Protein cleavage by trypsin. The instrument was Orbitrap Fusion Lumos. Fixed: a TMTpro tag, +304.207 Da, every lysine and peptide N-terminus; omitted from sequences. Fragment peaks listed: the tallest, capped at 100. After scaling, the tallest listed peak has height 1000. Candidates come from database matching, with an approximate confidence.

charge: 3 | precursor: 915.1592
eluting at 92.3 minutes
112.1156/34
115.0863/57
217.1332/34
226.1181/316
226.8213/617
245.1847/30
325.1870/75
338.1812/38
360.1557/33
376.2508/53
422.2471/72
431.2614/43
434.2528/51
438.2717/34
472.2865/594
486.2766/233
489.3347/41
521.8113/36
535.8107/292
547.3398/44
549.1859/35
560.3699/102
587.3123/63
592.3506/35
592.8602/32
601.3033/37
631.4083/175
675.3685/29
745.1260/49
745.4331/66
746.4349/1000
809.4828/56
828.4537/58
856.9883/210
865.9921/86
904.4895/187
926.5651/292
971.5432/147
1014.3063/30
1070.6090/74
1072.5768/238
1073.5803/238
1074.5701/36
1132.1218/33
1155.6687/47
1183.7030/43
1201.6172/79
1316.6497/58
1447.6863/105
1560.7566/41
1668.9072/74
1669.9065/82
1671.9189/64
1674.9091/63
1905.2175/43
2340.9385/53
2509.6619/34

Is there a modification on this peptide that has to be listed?
No, there is none to report.

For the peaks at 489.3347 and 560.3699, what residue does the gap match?
The residue matching the gap of 71.0352 is alanine (A), residue mass 71.0371.

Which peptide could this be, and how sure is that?
  ALAADPQVLLMDEPFGALDPVTR: 0.99

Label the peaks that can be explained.
226.1181	int(PQ)
325.1870	int(PQV)
360.1557	int(LMD)
376.2508	b1
438.2717	int(PQVL)
472.2865	y4
489.3347	b2
560.3699	b3
587.3123	y5
631.4083	b4
746.4349	b5
828.4537	y8
971.5432	b7
1070.6090	b8
1072.5768	y10
1073.5803	y10 iso1
1183.7030	b9
1201.6172	y11
1316.6497	y12
1447.6863	y13
1560.7566	y14